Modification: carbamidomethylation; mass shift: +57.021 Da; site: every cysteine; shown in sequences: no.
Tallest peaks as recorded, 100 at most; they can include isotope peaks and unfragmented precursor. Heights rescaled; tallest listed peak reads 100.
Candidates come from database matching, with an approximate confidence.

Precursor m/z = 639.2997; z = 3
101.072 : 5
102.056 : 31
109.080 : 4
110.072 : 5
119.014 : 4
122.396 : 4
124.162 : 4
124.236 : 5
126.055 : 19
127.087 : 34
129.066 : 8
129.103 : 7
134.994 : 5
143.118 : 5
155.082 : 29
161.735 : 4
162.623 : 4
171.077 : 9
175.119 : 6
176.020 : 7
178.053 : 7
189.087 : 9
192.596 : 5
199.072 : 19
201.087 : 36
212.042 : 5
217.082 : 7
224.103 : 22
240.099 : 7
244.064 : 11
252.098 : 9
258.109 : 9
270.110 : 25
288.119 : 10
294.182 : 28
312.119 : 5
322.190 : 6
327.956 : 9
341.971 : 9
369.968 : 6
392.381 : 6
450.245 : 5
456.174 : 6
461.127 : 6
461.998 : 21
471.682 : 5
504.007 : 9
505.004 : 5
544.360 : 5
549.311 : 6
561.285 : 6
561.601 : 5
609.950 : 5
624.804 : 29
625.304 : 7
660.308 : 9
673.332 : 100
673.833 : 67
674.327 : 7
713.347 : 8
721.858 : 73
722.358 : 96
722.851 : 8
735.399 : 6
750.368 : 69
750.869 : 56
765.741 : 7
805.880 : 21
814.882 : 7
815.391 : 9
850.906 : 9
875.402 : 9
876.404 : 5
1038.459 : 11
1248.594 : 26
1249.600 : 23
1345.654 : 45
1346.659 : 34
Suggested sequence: ESAEGPPPLYNTNHDFK
Match confidence: 99%
Formula: C85H122N22O29; Calculated monoisotopic mass: 1914.8748 Da; Explained intensity: 76%; Source protein: Forkhead box protein J2 (FOXJ2, Q9P0K8); Organism: Homo sapiens; Observed mass: 1914.877 Da; Order not shown by the fragments: E1-S2, P8-L9, N11-T12, N13-D15, F16-K17
Annotated peaks:
ion	m/z
a1	102.056
Imm-H	110.072
int. GP-CO	127.087
y1-H2O	129.103
int. GP	155.082
a2	189.087
b2-H2O	199.072
int. AE	201.087
b2	217.082
int. AEG-H2O	240.099
int. AEG	258.109
b3-H2O	270.110
b3	288.119
y2	294.182
b5-H2O	456.174
y10 2+	624.804
y10 2+ M+1	625.304
y5	660.308
y11 2+	673.332
y11 2+ M+1	673.833
y12-NH3 2+	713.347
y12 2+	721.858
y12 2+ M+1	722.358
y13 2+	750.368
y13 2+ M+1	750.869
y14-H2O 2+	805.880
y14 2+	814.882
y14 2+ M+1	815.391
y7	875.402
y7 M+1	876.404
y8	1038.459
y10	1248.594
y10 M+1	1249.600
y11	1345.654
y11 M+1	1346.659

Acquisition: The biological material was derived from Homo sapiens. Sample details: strain: U2OS; material: cells; method: Q Exactive HF; fraction: F1. Enzyme: trypsin. Fragmentation = HCD.